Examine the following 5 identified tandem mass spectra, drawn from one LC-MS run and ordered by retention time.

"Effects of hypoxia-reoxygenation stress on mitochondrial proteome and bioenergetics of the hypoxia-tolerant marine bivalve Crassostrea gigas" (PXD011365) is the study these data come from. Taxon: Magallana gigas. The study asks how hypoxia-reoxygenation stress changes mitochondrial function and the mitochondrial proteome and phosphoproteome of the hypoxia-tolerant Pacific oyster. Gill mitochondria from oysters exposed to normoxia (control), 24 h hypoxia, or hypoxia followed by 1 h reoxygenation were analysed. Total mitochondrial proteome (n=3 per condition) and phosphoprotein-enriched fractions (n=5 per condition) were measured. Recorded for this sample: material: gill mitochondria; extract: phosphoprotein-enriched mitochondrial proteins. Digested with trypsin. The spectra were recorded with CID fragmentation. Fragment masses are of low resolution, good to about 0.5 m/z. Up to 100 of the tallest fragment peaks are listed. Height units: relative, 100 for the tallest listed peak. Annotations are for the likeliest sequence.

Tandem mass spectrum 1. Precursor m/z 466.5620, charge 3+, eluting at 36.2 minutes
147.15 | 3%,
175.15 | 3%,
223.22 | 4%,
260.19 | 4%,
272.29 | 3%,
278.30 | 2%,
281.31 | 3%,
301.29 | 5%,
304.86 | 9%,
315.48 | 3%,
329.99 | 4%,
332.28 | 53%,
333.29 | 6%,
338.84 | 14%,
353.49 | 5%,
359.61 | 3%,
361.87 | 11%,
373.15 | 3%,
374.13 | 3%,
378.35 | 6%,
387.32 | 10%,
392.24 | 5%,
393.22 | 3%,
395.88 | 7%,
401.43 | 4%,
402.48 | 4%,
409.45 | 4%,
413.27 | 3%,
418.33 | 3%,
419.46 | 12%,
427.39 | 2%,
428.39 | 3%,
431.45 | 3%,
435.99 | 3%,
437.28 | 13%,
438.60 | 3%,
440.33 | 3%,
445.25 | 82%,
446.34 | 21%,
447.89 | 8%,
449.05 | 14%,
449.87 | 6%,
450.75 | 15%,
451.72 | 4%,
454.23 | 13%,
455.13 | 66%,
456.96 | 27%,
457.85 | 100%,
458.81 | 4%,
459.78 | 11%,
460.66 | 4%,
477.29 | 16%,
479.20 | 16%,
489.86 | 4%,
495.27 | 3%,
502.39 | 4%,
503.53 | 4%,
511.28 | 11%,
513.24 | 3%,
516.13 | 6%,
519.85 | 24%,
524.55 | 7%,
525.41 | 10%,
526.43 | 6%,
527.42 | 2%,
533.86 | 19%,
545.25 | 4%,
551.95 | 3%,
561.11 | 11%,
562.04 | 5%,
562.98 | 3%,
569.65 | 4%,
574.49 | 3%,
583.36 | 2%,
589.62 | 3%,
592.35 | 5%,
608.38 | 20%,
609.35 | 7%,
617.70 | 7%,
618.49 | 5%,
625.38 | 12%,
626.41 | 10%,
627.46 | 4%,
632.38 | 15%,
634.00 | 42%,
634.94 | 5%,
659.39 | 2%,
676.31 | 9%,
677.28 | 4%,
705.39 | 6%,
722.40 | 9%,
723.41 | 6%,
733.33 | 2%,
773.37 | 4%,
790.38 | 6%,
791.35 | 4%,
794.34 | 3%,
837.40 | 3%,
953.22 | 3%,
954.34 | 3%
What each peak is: 147.15: y1 | 332.28: y3 | 445.25: y4 | 608.38: y5 | 304.86: y5 2+ | 722.40: y6 | 361.87: y6 2+ | 837.40: y7 | 419.46: y7 2+ | 455.13: y8 2+ | 634.00: y11 2+ | 260.19: b2 | 676.31: b6 | 338.84: b6 2+ | 790.38: b7 | 477.29: b8 2+ | 533.86: b9 2+ | 561.11: b5 or y10-H2O 2+ | 446.34: y4 isotope | 609.35: y5 isotope | 677.28: b6 isotope | 791.35: b7 isotope
Hits: {"MKETADNYLGQK": "very high, 99%"}
Modified residues: none | Elemental formula: C59H96N16O21S | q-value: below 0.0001 | Neutral mass: 1396.664 Da

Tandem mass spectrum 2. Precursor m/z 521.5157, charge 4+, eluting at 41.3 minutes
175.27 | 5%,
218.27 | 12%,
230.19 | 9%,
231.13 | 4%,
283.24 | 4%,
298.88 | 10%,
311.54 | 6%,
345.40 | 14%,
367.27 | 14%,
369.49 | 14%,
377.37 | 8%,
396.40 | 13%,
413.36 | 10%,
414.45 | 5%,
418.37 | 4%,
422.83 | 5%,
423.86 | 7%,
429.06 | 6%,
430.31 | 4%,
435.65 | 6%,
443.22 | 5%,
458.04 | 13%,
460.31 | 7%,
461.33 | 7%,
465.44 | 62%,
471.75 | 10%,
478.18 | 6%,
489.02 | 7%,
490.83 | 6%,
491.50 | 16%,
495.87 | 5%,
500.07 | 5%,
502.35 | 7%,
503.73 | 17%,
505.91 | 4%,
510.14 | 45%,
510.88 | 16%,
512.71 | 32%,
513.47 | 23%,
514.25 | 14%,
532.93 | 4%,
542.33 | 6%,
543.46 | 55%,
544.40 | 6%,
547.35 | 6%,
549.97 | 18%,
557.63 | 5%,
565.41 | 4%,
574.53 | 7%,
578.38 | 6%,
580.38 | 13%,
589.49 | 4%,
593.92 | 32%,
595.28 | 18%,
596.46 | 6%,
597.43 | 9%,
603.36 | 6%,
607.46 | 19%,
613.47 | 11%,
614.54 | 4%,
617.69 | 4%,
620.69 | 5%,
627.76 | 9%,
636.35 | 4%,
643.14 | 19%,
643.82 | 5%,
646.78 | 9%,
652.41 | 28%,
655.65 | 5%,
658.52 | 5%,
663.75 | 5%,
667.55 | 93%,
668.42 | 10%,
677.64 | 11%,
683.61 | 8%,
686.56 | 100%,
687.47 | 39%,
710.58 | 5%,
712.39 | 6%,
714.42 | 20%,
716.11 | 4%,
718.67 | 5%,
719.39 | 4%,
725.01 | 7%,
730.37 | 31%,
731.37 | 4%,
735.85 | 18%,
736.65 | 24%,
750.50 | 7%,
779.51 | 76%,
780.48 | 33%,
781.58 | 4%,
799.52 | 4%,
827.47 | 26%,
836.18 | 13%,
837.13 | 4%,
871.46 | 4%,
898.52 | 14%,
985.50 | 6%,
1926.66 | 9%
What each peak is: 175.27: y1 | 345.40: y3 | 460.31: y4 | 423.86: y7 2+ | 549.97: y9 2+ | 367.27: y9 3+ | 607.46: y10 2+ | 643.14: y11 2+ | 429.06: y11 3+ | 686.56: y12 2+ | 458.04: y12 3+ | 735.85: y13 2+ | 779.51: y14 2+ | 836.18: y15 2+ | 652.41: y18 3+ | 613.47: b6 | 712.39: b7 | 799.52: b8 | 985.50: b10 | 683.61: b13 2+ | 580.38: b16 3+ | 898.52: b17 2+ | 443.22: y4-NH3 | 283.24: b3-NH3 | 413.36: b4 or b12 3+ | 595.28: b6-H2O or y16 3+ | 677.64: y12-H2O 2+ or y12-NH3 2+ | 614.54: b6 isotope
Hits: {"KGNIISVSADHDKEEDGIR": "very high, 99%"}
Modified residues: none | Elemental formula: C86H143N27O33 | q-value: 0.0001 | Neutral mass: 2082.034 Da

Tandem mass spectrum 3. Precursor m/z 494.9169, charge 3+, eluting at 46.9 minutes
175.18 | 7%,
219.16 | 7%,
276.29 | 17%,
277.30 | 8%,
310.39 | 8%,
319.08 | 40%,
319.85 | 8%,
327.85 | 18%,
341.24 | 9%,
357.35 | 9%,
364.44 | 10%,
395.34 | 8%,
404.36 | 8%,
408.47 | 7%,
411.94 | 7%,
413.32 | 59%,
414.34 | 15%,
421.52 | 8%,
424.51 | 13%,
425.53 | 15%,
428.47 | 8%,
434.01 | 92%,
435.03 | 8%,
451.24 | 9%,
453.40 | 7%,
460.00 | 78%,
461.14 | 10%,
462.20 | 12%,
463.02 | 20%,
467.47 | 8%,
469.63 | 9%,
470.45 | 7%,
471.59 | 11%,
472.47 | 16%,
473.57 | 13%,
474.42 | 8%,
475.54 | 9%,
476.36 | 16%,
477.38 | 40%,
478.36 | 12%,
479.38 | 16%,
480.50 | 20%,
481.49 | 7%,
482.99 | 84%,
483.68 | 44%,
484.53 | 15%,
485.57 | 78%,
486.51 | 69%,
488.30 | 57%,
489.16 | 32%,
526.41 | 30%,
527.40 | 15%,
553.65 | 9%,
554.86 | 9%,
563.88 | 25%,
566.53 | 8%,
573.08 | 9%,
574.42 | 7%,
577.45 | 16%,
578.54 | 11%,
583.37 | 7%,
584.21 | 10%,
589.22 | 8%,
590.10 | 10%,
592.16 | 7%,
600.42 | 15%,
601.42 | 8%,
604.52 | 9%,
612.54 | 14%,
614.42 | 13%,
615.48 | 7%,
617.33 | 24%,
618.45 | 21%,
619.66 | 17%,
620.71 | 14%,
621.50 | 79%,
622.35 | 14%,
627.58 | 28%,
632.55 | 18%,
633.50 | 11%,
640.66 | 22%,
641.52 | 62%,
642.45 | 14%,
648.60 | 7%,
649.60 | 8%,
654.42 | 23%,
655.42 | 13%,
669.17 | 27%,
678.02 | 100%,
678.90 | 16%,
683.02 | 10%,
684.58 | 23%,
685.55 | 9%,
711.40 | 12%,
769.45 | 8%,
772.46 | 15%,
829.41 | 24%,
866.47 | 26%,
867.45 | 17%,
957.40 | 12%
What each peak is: 175.18: y1 | 276.29: y2 | 413.32: y3 | 526.41: y4 | 654.42: y5 | 769.45: y6 | 866.47: y7 | 434.01: y7 2+ | 563.88: y9 2+ | 621.50: y10 2+ | 678.02: y11 2+ | 357.35: b3 | 488.30: b4 | 617.33: b5 | 829.41: b7 | 957.40: b8 | 479.38: b8 2+ | 604.52: b10 2+ | 395.34: y3-H2O | 414.34: y3 isotope | 655.42: y5 isotope | 867.45: y7 isotope
Hits: {"KLDMEPDQLHTR": "very high, 99%"}
Modified residues: none | Elemental formula: C62H103N19O21S | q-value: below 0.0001 | Neutral mass: 1481.729 Da

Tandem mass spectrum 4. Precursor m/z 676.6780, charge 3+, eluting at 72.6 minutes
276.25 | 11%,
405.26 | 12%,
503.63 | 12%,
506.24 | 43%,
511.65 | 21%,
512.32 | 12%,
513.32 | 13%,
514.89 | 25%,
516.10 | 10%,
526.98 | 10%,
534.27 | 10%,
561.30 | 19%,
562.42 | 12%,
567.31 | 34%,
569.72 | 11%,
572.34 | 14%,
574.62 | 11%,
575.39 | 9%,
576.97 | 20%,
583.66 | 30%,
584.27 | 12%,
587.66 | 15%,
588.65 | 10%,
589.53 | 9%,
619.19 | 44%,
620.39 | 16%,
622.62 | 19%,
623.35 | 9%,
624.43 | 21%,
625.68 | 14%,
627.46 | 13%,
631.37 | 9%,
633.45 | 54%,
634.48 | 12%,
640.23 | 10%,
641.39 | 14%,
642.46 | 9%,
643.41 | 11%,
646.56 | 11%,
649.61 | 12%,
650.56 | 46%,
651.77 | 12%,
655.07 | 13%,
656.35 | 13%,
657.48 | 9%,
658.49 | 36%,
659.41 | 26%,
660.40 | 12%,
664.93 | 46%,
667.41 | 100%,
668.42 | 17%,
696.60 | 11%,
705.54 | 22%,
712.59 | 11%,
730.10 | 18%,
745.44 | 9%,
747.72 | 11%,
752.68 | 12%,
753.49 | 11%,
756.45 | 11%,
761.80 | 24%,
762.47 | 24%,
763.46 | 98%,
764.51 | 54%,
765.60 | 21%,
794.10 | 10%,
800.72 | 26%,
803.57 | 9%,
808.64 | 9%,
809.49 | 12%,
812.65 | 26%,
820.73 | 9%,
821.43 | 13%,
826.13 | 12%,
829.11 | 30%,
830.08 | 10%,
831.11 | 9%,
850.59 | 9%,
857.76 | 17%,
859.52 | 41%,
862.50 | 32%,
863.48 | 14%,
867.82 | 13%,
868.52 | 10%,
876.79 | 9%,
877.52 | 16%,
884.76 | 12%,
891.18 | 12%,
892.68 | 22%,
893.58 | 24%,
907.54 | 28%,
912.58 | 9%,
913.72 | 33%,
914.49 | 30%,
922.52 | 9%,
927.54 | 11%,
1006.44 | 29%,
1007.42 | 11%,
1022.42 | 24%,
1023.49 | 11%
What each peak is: 276.25: y2 | 405.26: y3 | 506.24: y4 | 619.19: y5 | 763.46: y7 | 862.50: y8 | 1022.42: y9 | 561.30: y10 2+ | 1006.44: b10 | 633.45: b12 2+ | 705.54: b14 2+ | 812.65: b16 2+ | 927.54: b18 2+ | 907.54: b9 or y17 2+ | 620.39: y5 isotope | 764.51: y7 isotope | 863.48: y8 isotope | 1007.42: b10 isotope | 1023.49: y9 isotope
Hits: {"ITAAHQGDIVC[Carbamidomethyl]VSGLTETR": "very high, 99%"}
Modified residues: carbamidomethylation on C11 | Elemental formula: C84H142N26O30S | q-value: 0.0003 | Neutral mass: 2027.012 Da

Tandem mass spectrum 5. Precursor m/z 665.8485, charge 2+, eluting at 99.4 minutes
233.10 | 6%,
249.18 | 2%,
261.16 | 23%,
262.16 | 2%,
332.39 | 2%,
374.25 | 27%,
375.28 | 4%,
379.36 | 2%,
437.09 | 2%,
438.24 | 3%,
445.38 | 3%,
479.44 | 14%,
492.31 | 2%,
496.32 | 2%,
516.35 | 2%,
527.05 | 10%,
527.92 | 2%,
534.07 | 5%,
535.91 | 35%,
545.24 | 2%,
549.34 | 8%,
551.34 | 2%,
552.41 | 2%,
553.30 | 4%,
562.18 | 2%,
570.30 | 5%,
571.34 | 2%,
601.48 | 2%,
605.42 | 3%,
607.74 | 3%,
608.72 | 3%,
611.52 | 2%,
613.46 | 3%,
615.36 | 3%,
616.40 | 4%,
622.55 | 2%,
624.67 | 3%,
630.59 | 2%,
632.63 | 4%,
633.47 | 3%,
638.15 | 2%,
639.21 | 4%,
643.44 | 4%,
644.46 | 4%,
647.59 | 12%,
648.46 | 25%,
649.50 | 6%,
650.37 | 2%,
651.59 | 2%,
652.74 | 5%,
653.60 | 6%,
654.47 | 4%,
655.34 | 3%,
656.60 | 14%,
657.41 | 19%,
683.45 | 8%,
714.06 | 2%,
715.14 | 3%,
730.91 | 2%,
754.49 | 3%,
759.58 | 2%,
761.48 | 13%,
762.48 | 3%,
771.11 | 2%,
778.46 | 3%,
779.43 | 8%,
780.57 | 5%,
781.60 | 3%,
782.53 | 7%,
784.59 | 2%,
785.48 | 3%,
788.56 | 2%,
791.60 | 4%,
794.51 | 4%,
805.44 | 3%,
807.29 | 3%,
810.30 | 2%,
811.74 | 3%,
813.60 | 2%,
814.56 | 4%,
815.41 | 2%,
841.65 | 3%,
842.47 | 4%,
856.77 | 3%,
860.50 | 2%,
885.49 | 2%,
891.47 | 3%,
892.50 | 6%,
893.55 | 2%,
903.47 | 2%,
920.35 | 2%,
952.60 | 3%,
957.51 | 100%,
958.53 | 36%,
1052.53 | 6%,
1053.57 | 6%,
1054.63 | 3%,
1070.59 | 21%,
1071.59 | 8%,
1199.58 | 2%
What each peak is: 549.34: y5 | 648.46: y6 | 761.48: y7 | 860.50: y8 | 957.51: y9 | 479.44: y9 2+ | 1070.59: y10 | 535.91: y10 2+ | 261.16: b2 | 374.25: b3 | 570.30: b5 | 683.45: b6 | 782.53: b7 | 527.05: y10-H2O 2+ | 552.41: b5-H2O | 233.10: a2 | 375.28: b3 isotope | 571.34: b5 isotope | 649.50: y6 isotope | 762.48: y7 isotope | 958.53: y9 isotope | 1071.59: y10 isotope
Hits: {"MELPVIVEDGTK": "very high, 99%"}
Modified residues: none | Elemental formula: C58H99N13O20S | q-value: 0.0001 | Neutral mass: 1329.682 Da